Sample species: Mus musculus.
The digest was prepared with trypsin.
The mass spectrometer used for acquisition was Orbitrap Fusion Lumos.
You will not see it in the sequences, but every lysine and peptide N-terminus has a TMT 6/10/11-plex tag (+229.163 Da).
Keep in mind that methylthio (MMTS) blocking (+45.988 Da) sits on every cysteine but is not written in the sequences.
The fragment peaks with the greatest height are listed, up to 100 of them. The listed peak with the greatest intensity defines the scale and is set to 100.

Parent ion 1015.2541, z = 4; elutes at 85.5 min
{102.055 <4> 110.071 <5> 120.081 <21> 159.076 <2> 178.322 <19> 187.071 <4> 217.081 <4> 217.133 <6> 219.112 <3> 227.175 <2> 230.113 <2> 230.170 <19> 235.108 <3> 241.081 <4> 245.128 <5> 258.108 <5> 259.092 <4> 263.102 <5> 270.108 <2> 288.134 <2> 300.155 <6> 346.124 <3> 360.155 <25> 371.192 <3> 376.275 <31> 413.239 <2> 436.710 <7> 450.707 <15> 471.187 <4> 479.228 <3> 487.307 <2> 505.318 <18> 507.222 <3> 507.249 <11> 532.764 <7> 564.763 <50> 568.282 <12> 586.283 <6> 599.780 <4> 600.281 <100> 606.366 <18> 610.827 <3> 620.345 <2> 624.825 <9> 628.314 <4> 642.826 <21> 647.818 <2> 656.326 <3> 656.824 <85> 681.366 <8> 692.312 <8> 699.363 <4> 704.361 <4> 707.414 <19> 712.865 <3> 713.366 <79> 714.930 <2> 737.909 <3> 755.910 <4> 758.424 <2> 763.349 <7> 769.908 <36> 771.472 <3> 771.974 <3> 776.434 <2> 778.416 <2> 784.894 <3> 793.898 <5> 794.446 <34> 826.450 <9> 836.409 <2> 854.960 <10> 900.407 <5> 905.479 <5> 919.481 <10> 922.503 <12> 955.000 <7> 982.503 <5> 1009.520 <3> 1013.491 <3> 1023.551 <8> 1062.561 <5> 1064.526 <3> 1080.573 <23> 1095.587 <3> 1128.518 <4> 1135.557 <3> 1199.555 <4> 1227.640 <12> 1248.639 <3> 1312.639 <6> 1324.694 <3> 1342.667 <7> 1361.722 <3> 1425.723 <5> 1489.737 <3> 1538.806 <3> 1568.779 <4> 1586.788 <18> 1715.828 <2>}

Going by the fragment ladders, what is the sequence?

The uncharged mass of the precursor at m/z 1015.2541 (4+) is 4056.987 Da.

y ladder (C-terminus first), start = water + proton (19.018):
y1 376.275: +357.257 = K(+229.16)
y2 505.318: +129.043 = E
y3 606.366: +101.048 = T
y4 707.414: +101.048 = T
y5 794.446: +87.032 = S
y6 922.503: +128.057 = Q
y7 1023.551: +101.048 = T
y8 1080.573: +57.022 = G
y9 1227.640: +147.067 = F
y10 1342.667: +115.027 = D
y11 1489.737: +147.070 = F
y12 1586.788: +97.051 = P
y13 1715.828: +129.040 = E
Last y -> MH+ (whole peptide): 2342.17 = a gap that this step does not resolve

b series, read from the N-terminus, beginning at a proton (1.007):
b ion 692.312: +691.305 = a gap that this step does not resolve
b ion 763.349: +71.037 = A
b ion 900.407: +137.058 = H
b ion 1013.491: +113.084 = L/I
b ion 1128.518: +115.027 = D
b ion 1199.555: +71.037 = A
b ion 1312.639: +113.084 = L/I
b ion 1425.723: +113.084 = L/I
b ion 1538.806: +113.083 = L/I

Across the two ladders, b 1538.806 to the complement of y 1715.828: 804.37 = a gap that this step does not resolve

These steps get as far as [691.305]AHLDALLL[804.37]EPFDFGTQSTTEK, leaving the gaps open. L is written for L/I.

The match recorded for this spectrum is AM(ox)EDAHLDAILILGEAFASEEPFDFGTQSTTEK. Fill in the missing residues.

Gap 691.305 -> (tmt)-AM(ox)ED (691.305)
Gap 804.37 -> LGEAFASE (804.365)
The whole peptide comes to 4056.992 Da, against 4056.987 measured.

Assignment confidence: 0.99
Fragment matches:
ion	m/z
y1 +K	376.275
y2 +E	505.318
y3 +T	606.366
y4 +T	707.414
y5 +S	794.446
y6 +Q	922.503
y7 +T	1023.551
y8 +G	1080.573
y9 +F	1227.640
y10 +D	1342.667
y11 +F	1489.737
y12 +P	1586.788
y12(2+)	793.898
y13 +E	1715.828
b4	692.312
b5 +A	763.349
b6 +H	900.407
b6(2+)	450.707
b7 +L	1013.491
b7(2+)	507.249
b8 +D	1128.518
b8(2+)	564.763
b9 +A	1199.555
b9(2+)	600.281
b10 +I	1312.639
b10(2+)	656.824
b11 +L	1425.723
b11(2+)	713.366
b12 +I	1538.806
b12(2+)	769.908
b13(2+) +L	826.450
b14(2+) +G	854.960
b15(2+) +E	919.481
b16(2+) +A	955.000
y2-H2O	487.307
y5-H2O	776.434
y6-NH3	905.479
y8-H2O	1062.561
y12-H2O(2+)	784.894
b4-CH4SO	628.314
b6-CH4SO	836.409
b8-CH4SO	1064.526
b9-CH4SO	1135.557
b10-CH4SO	1248.639
b10-H2O(2+)	647.818
b11-CH4SO	1361.722
b11-H2O(2+)	704.361
AS internal	159.076
DA internal	187.071
SE internal	217.081
PF-CO internal	217.133
AF internal	219.112
IL internal	227.175
TQ internal	230.113
FD-CO internal	235.108
EE-H2O internal	241.081
PF internal	245.128
GEA internal	258.108
EE internal	259.092
FD internal	263.102
LDA internal	300.155
SEE internal	346.124
PFD internal	360.155
LGEA internal	371.192
LDAI internal	413.239
PFDF internal	507.222
E immonium	102.055
H immonium	110.071
F immonium	120.081
tag ion	230.170